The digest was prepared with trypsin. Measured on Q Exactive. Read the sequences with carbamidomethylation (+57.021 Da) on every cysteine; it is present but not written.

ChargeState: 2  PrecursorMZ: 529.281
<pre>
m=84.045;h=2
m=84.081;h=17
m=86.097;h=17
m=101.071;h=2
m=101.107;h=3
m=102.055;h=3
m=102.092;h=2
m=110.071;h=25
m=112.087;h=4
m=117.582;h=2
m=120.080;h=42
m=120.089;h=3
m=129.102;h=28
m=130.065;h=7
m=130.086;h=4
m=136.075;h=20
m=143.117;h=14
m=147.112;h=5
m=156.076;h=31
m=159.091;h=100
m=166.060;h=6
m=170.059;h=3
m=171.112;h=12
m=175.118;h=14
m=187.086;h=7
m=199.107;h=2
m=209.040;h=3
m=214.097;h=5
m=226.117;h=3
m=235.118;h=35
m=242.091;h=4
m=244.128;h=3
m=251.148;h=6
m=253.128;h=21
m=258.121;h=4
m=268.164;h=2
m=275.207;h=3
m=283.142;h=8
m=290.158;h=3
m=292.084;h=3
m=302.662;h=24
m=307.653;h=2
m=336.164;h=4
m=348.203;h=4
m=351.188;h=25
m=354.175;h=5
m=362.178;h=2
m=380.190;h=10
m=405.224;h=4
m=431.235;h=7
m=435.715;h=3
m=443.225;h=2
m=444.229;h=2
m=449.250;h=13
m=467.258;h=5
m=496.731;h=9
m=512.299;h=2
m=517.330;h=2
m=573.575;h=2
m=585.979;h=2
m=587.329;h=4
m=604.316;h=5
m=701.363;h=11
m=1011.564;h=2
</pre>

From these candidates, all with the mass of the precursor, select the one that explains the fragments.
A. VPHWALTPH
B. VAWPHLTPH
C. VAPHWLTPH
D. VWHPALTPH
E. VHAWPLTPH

B, namely VAWPHLTPH. A count of matched b and y ions gives 4 for A, 10 for B, 8 for C, 4 for D and 4 for E.

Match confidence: 99%
Interpreted peaks: y1 156.076, y2 253.128, y3 354.175, y4 467.258, y5 604.316, y5²⁺ 302.662, y6 701.363, y6²⁺ 351.188, y7²⁺ 444.229, b2 171.112, y2-H2O 235.118, y3-H2O 336.164, y4-H2O 449.250, a2 143.117, int(TP) 199.107, int(HL) 251.148, int(AW) 258.121, int(PHL) 348.203, imm. L/I 86.097, imm. H 110.071, imm. W 159.091